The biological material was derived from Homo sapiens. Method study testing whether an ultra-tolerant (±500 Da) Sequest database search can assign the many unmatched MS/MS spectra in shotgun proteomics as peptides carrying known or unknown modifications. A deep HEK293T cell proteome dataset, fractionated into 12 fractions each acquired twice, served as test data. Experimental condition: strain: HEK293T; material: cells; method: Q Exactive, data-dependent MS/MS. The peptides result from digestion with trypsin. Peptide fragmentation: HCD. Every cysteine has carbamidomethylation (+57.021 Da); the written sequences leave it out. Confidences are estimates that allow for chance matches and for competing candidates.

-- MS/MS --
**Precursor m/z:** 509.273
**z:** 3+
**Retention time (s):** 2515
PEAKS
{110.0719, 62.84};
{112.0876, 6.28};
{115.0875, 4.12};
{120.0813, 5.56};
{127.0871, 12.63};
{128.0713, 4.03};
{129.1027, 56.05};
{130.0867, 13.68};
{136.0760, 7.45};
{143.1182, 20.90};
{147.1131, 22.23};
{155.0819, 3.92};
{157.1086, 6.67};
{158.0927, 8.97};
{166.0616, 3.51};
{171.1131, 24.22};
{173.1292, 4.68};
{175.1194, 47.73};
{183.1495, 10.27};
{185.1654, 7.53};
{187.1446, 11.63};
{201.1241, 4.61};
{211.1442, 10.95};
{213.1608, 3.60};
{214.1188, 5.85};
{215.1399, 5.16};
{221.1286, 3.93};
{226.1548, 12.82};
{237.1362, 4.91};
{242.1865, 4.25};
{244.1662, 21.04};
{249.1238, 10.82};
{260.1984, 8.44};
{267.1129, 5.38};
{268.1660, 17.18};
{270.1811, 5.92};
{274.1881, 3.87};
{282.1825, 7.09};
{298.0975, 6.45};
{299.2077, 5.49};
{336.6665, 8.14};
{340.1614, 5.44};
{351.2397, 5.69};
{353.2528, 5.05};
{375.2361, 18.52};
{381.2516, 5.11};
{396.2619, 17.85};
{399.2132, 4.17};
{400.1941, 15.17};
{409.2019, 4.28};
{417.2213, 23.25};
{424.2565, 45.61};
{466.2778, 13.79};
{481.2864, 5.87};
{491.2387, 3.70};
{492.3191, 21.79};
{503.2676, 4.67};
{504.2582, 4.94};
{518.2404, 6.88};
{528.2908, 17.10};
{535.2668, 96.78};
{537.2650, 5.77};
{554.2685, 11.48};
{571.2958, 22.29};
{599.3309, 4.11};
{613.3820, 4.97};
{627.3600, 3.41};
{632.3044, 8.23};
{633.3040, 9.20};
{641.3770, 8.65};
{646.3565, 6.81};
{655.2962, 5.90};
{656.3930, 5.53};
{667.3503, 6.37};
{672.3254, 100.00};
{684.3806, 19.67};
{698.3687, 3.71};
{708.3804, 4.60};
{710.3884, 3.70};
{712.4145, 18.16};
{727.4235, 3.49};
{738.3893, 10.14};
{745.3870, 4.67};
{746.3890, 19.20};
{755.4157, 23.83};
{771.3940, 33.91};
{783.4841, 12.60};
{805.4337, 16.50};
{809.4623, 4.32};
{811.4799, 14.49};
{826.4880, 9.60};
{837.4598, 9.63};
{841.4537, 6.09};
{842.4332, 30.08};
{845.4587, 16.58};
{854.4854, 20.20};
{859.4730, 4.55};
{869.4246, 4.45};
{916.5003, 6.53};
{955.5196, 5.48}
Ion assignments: y1 (175.1194); y2 (274.1881); y3 (375.2361); y4 (535.2668); y5 (672.3254); y5(2+) (336.6665); y6 (771.3940); y7 (842.4332); y8 (955.5196); b4 (571.2958); b5 (684.3806); b6 (755.4157); b7 (854.4854); y1-18 (157.1086); y1-17 (158.0927); y4-17 (518.2404); y5-17 (655.2962); b4-17 (554.2685); b5-17 (667.3503); b6-17 (738.3893); b7-17 (837.4598); a6 (727.4235); a7 (826.4880); parent-18(3+) (503.2676); internal-AV-28 (143.1182); internal-AV (171.1131); internal-TV-28 (173.1292); internal-TV (201.1241); internal-VH (237.1362); internal-KI (242.1865); internal-HC (298.0975); imm(H) (110.0719); imm(R-17) (112.0876)
Best hit: [+43.0058]-RNEKIAVHCTVR [low] / RNEK[+43.0058]IAVHCTVR [low]
Localization is not certain.
Observed mass: 1524.797 Da